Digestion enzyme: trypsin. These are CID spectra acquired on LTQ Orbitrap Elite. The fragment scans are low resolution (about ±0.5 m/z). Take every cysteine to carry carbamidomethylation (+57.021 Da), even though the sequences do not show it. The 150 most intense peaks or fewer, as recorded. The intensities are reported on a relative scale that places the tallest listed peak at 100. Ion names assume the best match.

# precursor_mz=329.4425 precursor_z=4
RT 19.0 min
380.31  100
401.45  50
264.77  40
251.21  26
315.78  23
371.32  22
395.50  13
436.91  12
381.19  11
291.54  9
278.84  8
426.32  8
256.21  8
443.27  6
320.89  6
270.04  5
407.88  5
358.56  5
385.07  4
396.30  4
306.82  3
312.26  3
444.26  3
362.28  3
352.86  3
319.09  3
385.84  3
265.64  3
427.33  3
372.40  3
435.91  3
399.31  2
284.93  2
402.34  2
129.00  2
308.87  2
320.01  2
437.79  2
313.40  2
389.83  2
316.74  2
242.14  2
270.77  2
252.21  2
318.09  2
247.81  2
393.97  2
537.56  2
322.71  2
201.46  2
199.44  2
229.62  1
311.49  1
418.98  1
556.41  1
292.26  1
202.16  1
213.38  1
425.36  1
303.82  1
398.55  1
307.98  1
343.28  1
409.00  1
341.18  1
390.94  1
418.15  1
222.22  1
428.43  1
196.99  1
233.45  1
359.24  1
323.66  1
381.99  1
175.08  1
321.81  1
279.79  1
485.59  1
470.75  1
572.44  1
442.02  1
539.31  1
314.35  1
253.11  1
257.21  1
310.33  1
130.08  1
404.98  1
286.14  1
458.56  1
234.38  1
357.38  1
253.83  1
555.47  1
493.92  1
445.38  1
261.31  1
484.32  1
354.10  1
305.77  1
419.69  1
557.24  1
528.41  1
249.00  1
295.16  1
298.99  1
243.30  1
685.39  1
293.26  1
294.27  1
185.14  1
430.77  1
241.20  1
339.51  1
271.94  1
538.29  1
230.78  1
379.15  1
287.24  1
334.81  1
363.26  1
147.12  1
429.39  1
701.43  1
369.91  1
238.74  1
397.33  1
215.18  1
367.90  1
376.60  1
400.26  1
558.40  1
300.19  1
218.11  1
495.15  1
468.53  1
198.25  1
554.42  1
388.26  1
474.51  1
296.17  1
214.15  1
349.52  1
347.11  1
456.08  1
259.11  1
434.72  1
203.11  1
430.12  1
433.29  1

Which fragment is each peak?
251.21 y4^2
315.78 y5^2 +E
380.31 y6^2 +E
436.91 y7^2 +I
291.54 y7^3
401.45 y10^3 +KSN
443.27 b4
278.84 b5^2 +I
407.88 b7^2 +EE
371.32 y6-H2O^2
312.26 b3-NH3
426.32 b4-NH3
427.33 b4-NH3 M+1

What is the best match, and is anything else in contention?
LKSNIEEVRAR (prob. 99%)

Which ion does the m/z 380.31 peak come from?
Peak m/z 380.31 -> y6^2: the last 6 residues (EEVRAR), charge 2+.

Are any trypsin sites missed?
Yes: after K2 and R9 (2 in all).

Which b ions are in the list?
b4, b5 and b7.